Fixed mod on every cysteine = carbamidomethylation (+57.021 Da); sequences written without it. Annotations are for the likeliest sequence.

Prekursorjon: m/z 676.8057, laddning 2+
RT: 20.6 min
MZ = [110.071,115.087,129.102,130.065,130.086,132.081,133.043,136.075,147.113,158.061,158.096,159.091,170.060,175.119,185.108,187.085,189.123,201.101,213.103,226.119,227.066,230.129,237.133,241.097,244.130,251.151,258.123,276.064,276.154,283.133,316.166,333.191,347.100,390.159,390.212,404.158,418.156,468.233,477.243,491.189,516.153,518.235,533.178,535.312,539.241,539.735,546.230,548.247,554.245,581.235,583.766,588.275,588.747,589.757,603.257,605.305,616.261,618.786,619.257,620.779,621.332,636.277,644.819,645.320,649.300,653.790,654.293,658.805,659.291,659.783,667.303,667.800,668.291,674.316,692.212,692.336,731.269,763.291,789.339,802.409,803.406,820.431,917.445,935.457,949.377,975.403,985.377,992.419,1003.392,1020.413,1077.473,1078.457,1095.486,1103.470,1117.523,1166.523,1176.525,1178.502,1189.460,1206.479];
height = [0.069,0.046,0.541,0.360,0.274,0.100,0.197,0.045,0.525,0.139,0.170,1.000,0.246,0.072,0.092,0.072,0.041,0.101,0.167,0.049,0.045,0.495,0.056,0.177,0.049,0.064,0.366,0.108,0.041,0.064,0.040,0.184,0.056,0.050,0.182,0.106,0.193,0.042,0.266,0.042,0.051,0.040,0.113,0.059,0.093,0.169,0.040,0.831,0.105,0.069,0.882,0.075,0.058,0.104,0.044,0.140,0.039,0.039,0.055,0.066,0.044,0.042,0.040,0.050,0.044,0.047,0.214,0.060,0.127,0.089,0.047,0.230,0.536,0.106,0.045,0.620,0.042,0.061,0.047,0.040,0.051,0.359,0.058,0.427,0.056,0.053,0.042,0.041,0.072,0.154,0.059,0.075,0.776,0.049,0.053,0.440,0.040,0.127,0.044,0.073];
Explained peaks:
147.11  y1
333.19  y2
390.21  y3
477.24  y4
605.31  y5
692.34  y6
820.43  y7
935.46  y8
468.23  y8++
1095.49  y9
548.25  y9++
1166.52  y10
583.77  y10++
258.12  b2
418.16  b3
533.18  b4
1020.41  b9
129.10  y1-H2O
130.09  y1-NH3
316.17  y2-NH3
588.28  y5-NH3
674.32  y6-H2O
802.41  y7-H2O
803.41  y7-NH3
917.45  y8-H2O
1077.47  y9-H2O
1078.46  y9-NH3
539.24  y9-H2O++
539.74  y9-NH3++
1003.39  b9-NH3
1189.46  b10-NH3
230.13  a2
390.16  a3
992.42  a9
667.80  precursor-H2O++
668.29  precursor-NH3++
244.13  int. DK
276.06  int. CD
347.10  int. ACD
404.16  int. CDK
491.19  int. CDKS
133.04  immonium C(cam)
159.09  immonium W
Top hit: WACDKSQSGWK
Match probability: 99%
Modifications: only the fixed ones; Elemental formula: C59H85N17O18S; Theoretical neutral mass: 1351.5979 Da; Precursor mass error: -0.8 ppm; Residues the ladder does not order: none

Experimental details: Sample conditions: run type: standard. The method of fragmentation was HCD. No biological sample was used; the peptides were synthesised.